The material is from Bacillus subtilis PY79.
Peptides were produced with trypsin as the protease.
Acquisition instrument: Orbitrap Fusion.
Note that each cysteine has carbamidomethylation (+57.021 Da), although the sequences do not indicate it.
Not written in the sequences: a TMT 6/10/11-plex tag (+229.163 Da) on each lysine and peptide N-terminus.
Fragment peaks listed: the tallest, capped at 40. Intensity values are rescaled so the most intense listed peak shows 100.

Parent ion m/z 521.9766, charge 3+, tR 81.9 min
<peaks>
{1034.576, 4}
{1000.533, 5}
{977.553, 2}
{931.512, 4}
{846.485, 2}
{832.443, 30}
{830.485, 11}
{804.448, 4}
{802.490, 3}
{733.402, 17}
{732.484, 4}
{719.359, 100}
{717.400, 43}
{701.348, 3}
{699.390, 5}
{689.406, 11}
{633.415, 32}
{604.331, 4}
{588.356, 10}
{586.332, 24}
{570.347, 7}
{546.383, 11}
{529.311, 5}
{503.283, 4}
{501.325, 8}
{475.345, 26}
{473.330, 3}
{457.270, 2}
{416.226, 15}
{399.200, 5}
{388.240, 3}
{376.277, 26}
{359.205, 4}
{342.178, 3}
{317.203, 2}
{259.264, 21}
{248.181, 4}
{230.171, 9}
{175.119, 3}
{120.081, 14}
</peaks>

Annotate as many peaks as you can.
b4: 719.36
y4: 633.42
b5: 832.44
y1: 376.28
y2: 475.35
y3: 546.38
cleaved tag: 230.17
b7-H2O: 1000.53
y5: 732.48
b2: 503.28
a5: 804.45
b3: 604.33
b6: 931.51
b4-H2O: 701.35
b1: 317.20

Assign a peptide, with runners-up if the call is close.
SWTDIVSAVK
Confidence: confident, 99%

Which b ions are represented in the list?
b1, b2, b3, b4, b5 and b6.